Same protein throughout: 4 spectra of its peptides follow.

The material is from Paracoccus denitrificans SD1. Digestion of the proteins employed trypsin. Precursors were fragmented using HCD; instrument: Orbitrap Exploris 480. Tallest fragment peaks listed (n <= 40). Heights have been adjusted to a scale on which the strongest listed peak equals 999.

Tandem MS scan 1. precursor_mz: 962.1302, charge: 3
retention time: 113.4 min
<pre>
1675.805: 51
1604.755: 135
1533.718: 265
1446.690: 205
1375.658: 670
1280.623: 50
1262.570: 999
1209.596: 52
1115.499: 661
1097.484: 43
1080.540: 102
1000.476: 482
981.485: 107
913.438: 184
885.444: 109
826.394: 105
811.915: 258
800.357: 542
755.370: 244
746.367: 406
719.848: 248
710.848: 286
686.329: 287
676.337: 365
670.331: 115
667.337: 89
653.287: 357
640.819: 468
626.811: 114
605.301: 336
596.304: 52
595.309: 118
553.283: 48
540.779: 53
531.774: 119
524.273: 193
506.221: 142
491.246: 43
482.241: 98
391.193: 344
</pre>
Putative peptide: VM[+15.9949]RPGEPPTVEAASALFDSLFFDSER
ID confidence: 0.98
Peak assignments: 391.193 y3 +SER, 506.221 y4 +D, 653.287 y5 +F, 800.357 y6 +F, 913.438 y7 +L, 1000.476 y8 +S, 1115.499 y9 +D, 1262.570 y10 +F, 1375.658 y11 +L, 1446.690 y12 +A, 1533.718 y13 +S, 1604.755 y14 +A, 1675.805 y15 +A, 686.329 b6, 981.485 b9 +PPT, 491.246 b9++, 1080.540 b10 +V, 540.779 b10++, 1209.596 b11 +E, 605.301 b11++, 1280.623 b12 +A, 640.819 b12++, 676.337 b13++ +A, 719.848 b14++ +S, 755.370 b15++ +A, 811.915 b16++ +L, 885.444 b17++ +F, 1097.484 y9-H2O, 482.241 b9-H2O++, 531.774 b10-H2O++, 596.304 b11-H2O++, 667.337 b13-H2O++, 710.848 b14-H2O++, 746.367 b15-H2O++, 524.273 int(PPTVE), 595.309 int(PPTVEA)

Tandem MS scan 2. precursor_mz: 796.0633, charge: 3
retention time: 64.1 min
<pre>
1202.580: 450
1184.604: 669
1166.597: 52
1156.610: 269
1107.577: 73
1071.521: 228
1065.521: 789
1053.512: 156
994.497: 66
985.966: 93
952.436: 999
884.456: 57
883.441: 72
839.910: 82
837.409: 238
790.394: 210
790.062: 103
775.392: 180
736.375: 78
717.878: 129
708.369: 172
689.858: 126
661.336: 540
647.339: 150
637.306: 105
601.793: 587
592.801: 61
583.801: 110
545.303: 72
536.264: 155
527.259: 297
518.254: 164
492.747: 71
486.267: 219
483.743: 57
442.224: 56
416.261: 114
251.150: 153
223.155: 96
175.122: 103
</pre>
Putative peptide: IHRDDVFTSIHIDEYEVAAR
ID confidence: 0.99
Peak assignments: 416.261 y4, 545.303 y5 +E, 708.369 y6 +Y, 837.409 y7 +E, 952.436 y8 +D, 1065.521 y9 +I, 1202.580 y10 +H, 601.793 y10++, 251.150 b2 +IH, 637.306 b5 +RDD, 736.375 b6 +V, 883.441 b7 +F, 442.224 b7++, 492.747 b8++ +T, 1071.521 b9 +S, 536.264 b9++, 1184.604 b10 +I, 592.801 b10++, 661.336 b11++ +H, 717.878 b12++ +I, 775.392 b13++ +D, 839.910 b14++ +E, 985.966 b16++ +YE, 483.743 b8-H2O++, 1053.512 b9-H2O, 527.259 b9-H2O++, 1166.597 b10-H2O, 583.801 b10-H2O++, 223.155 a2, 1156.610 a10, 790.062 p-H2O+++, 790.394 p-NH3+++

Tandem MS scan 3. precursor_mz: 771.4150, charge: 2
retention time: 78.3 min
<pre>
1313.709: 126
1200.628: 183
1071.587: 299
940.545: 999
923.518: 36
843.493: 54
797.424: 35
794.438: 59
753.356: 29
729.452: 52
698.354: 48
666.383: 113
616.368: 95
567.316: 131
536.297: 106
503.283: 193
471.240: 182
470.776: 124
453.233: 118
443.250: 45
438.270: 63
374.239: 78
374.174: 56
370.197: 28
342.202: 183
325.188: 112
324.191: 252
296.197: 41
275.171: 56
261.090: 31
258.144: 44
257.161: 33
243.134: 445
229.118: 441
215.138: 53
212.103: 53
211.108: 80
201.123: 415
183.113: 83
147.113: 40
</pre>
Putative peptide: EVLEMPNLIEVQK
ID confidence: 0.99
Peak assignments: 147.113 y1 +K, 275.171 y2 +Q, 374.239 y3 +V, 503.283 y4 +E, 616.368 y5 +I, 729.452 y6 +L, 843.493 y7 +N, 940.545 y8 +P, 470.776 y8++, 1071.587 y9 +M, 536.297 y9++, 1200.628 y10 +E, 1313.709 y11 +L, 229.118 b2 +EV, 342.202 b3 +L, 471.240 b4 +E, 257.161 y2-H2O, 258.144 y2-NH3, 923.518 y8-NH3, 211.108 b2-H2O, 324.191 b3-H2O, 453.233 b4-H2O, 201.123 a2, 443.250 a4, 212.103 int(PN), 215.138 int(LE-CO), 243.134 int(LE), 261.090 int(EM), 325.188 int(PNL), 374.174 int(LEM), 438.270 int(PNLI), 567.316 int(PNLIE), 666.383 int(PNLIEV)

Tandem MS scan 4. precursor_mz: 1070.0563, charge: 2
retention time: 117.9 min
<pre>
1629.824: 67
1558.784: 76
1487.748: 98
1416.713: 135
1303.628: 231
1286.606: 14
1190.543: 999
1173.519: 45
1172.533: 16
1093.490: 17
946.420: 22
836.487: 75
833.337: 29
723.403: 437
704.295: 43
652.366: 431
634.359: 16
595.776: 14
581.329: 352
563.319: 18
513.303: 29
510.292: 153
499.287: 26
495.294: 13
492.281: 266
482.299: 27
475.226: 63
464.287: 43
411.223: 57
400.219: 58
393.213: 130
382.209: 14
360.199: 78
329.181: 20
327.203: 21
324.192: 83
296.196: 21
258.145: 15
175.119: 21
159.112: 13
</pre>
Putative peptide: [-17.0265]-QLVSVAAALIPFLENDDANR
ID confidence: 0.99
Peak assignments: 175.119 y1 +R, 360.199 y3 +AN, 475.226 y4 +D, 704.295 y6 +ND, 833.337 y7 +E, 946.420 y8 +L, 1093.490 y9 +F, 1190.543 y10 +P, 595.776 y10++, 1303.628 y11 +I, 1416.713 y12 +L, 1487.748 y13 +A, 1558.784 y14 +A, 1629.824 y15 +A, 324.192 b3 +[-17.0265]-QLV, 411.223 b4 +S, 510.292 b5 +V, 581.329 b6 +A, 652.366 b7 +A, 723.403 b8 +A, 836.487 b9 +L, 1172.533 y10-H2O, 1173.519 y10-NH3, 1286.606 y11-NH3, 393.213 b4-H2O, 492.281 b5-H2O, 563.319 b6-H2O, 634.359 b7-H2O, 296.196 a3, 482.299 a5, 258.145 int(SVA), 327.203 int(AAAL), 329.181 int(SVAA)

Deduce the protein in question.
DNA-directed RNA polymerase subunit beta (rpoB, A1B015).

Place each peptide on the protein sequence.
EVLEMPNLIEVQK (20-32), VMRPGEPPTVEAASALFDSLFFDSER (393-418), QLVSVAAALIPFLENDDANR (683-702), IHRDDVFTSIHIDEYEVAAR (845-864).

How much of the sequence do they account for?
The coverage comes to 79 of 1382 residues, or 6%.